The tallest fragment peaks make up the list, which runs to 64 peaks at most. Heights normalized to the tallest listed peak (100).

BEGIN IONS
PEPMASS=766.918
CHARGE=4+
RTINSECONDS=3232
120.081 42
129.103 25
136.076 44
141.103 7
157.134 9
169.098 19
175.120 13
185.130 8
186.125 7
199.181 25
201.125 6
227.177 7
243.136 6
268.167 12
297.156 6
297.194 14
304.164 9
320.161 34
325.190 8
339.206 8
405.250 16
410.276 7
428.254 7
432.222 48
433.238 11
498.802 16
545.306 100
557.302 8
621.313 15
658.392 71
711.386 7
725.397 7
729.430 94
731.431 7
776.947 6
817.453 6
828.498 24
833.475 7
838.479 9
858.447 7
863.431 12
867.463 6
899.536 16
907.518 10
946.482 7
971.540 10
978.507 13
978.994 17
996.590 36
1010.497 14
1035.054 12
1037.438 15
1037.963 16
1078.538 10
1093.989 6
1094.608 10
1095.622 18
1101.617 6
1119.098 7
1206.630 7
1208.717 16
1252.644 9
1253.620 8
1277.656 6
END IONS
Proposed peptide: VGYISTGGGAFLEFLEGKELPAVAILQER
Match confidence: confident, 99%
Other candidates: -
Mods: none
Molecular formula: C141H222N34O42
Calculated monoisotopic mass: 3063.6281 Da
Share of listed intensity explained: 72%
Cleavages seen: 16 of 28
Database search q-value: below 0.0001
Source protein: Phosphoglycerate kinase (pgk, P62412)
Residues the ladder does not order: V1-Y3, I4-A10, E13-F14, E16-E19
Peak identities: 120.081 -> Imm-F; 129.103 -> a(2); 136.076 -> Imm-Y; 141.103 -> int(PA-CO); 157.134 -> int(AI-CO); 169.098 -> int(PA); 175.120 -> y(1); 185.130 -> int(AI); 186.125 -> int(GK); 199.181 -> int(IL-CO); 201.125 -> int(IS); 227.177 -> int(IL); 243.136 -> int(LE); 268.167 -> int(PAV); 304.164 -> y(2); 320.161 -> b(3); 339.206 -> int(PAVA); 428.254 -> int(LEGK); 432.222 -> y(3); 498.802 -> y(9)++; 545.306 -> y(4); 658.392 -> y(5); 729.430 -> y(6); 776.947 -> y(14)++; 828.498 -> y(7); 833.475 -> y(15)++; 863.431 -> b(10); 899.536 -> y(8); 971.540 -> y(17)++; 978.507 -> b(19)++; 996.590 -> y(9); 1010.497 -> b(11); 1101.617 -> y(19)++; 1119.098 -> b(22)++

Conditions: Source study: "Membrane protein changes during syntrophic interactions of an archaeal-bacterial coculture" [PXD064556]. Species in the dataset: Nitratidesulfovibrio vulgaris str. Hildenborough and Methanococcus maripaludis S2. Experimental condition: material: whole cells; medium: CCMA medium, anaerobic, 37 °C; time: stationary phase. The sample was digested using trypsin. The mass spectrometer used was Orbitrap Exploris 480, with HCD as the fragmentation method.